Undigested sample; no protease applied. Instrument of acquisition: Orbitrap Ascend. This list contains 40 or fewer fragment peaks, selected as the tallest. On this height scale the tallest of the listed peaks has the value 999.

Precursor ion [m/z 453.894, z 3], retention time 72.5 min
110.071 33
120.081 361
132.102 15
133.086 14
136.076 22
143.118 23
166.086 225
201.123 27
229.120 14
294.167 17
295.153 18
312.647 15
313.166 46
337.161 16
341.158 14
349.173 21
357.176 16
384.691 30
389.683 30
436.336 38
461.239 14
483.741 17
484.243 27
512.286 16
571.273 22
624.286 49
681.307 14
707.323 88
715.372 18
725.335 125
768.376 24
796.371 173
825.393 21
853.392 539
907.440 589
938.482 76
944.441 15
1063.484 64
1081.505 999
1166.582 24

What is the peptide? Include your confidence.
HRESNTAGIDIF (almost certain, 99%)

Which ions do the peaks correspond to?
166.09 is y1, 294.17 is b2, 624.29 is b5, 312.65 is b5++, 725.34 is b6, 796.37 is b7, 853.39 is b8, 483.74 is b9++, 1081.51 is b10, 707.32 is b6-H2O, 389.68 is b7-H2O++, 1063.48 is b10-H2O, 768.38 is a7, 825.39 is a8, 201.12 is internal ID-CO, 229.12 is internal ID, 357.18 is internal AGID, 110.07 is immonium H, 120.08 is immonium F

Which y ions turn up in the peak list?
y1.

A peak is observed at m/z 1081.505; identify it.
The identity of the m/z 1081.505 peak is b10: the first 10 residues (HRESNTAGID), charge 1+.

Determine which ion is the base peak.
m/z 1081.505, ion b10, the first 10 residues (HRESNTAGID), charge 1+.

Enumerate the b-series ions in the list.
b2, b5, b6, b7, b8, b9 and b10.